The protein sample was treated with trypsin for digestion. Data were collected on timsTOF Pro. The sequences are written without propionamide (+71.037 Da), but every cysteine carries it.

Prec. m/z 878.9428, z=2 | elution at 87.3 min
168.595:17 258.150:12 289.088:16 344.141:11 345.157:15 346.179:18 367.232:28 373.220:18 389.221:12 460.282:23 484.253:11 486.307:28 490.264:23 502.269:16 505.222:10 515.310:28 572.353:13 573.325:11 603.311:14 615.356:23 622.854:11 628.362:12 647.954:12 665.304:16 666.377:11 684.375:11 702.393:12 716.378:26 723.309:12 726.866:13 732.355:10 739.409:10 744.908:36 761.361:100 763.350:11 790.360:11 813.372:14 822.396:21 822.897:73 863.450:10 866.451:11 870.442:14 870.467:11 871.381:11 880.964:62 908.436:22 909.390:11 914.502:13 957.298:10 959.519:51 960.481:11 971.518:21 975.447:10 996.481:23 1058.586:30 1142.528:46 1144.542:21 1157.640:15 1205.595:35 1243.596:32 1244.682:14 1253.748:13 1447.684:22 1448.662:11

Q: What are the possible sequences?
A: LPVGFTFSFPCQQSK (0.98)

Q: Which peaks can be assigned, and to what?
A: b_4 at 367.232, y_4 at 490.264, internal-PVGFT at 502.269, b_6 at 615.356, y_6 at 761.361, y_14 2+ at 822.396, precursor-NH3 2+ at 870.442, y_7 at 908.436, y_9 at 1142.528, y_10 at 1243.596, y_12 at 1447.684

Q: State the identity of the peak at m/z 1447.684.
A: Peak m/z 1447.684 -> y_12: the last 12 residues (GFTFSFPCQQSK), charge 1+.

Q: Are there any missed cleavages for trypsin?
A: Count: 0.

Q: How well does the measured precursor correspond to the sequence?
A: The m/z calculates to 878.9400, so the error is +3.2 ppm.

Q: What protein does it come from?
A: Hexokinase-1 (HK1, P19367), residues 148 to 162.